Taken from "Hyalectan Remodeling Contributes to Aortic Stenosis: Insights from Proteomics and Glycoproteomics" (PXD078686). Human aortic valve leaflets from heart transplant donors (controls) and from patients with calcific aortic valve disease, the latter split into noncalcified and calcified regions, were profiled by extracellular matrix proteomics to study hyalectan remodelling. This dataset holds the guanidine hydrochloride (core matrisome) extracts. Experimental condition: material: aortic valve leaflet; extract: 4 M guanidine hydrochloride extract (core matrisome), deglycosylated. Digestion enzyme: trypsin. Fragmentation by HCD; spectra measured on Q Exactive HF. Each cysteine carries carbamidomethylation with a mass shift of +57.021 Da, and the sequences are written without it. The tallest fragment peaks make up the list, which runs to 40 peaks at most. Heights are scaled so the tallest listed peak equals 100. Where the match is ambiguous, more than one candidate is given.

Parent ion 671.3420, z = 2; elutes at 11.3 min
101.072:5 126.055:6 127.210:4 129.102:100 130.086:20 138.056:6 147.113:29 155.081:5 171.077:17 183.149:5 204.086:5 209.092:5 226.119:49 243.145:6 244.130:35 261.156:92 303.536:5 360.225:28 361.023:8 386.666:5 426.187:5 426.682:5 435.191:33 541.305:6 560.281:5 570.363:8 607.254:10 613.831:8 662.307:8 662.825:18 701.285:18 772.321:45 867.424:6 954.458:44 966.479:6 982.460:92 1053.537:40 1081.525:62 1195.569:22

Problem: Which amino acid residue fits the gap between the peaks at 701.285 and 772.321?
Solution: The gap equals 71.036 and corresponds to alanine (A), which has a residue mass of 71.037.

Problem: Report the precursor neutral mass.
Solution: Subtract 1.00728 from the m/z and multiply the result by 2: 1340.669 Da.

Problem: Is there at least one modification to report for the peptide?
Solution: No, none.

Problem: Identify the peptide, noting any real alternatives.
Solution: DGQERDAPIVNK, probability 99%

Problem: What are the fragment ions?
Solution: {"101.072": "immonium Q", "129.102": "y1-H2O", "130.086": "y1-NH3", "147.113": "y1", "243.145": "y2-H2O", "244.130": "y2-NH3", "261.156": "y2", "360.225": "y3", "386.666": "b7 2+", "426.187": "b8-H2O 2+", "426.682": "b8-NH3 2+", "435.191": "b8 2+", "570.363": "y5", "613.831": "y11 2+", "662.825": "precursor-NH3 2+", "701.285": "b6", "772.321": "b7", "982.460": "b9", "1053.537": "a10", "1081.525": "b10", "1195.569": "b11"}

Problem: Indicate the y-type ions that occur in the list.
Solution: y1, y2, y3, y5 and y11.

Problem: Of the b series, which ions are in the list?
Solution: b6, b7, b8, b9, b10 and b11.

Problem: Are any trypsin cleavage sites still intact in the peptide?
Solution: 1 missed: after R5.

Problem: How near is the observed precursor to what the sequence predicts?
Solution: Taking 671.3415 as the calculated m/z, the error equals +0.7 ppm.